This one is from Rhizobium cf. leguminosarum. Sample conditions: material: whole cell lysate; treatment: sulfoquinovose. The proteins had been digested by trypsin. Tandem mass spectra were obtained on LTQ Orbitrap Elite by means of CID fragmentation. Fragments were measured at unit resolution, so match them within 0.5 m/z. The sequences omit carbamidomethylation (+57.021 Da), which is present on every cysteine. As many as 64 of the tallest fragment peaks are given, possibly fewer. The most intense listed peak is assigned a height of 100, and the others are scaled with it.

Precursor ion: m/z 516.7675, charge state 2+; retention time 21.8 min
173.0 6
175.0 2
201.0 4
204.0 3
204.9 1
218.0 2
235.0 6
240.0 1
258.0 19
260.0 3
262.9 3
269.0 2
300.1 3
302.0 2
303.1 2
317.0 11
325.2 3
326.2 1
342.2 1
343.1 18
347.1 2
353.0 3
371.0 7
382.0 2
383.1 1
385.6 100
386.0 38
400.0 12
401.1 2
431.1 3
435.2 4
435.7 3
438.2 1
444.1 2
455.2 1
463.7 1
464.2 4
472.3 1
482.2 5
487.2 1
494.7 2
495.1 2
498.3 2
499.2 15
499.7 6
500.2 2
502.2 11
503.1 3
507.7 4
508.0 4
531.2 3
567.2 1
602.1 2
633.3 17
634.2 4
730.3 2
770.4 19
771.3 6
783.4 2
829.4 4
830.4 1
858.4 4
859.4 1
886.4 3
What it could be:
#1 YVHMAGAVGK	confident, 99%
Modifications: none; Share of listed intensity explained: 51%; Backbone bonds with an ion: 7 of 9; Measured neutral mass: 1031.520 Da; Order not shown by the fragments: Y1-V2, G6-A7
Assignments: 204.0 y2, 303.1 y3, 317.0 y7 2+, 385.6 y8 2+, 400.0 b3, 401.1 b3 iso1, 502.2 y6, 507.7 prec-H2O 2+, 531.2 b4, 602.1 b5, 633.3 y7, 634.2 y7 iso1, 730.3 b7, 770.4 y8, 771.3 y8 iso1, 829.4 b8, 830.4 b8 iso1, 858.4 a9, 886.4 b9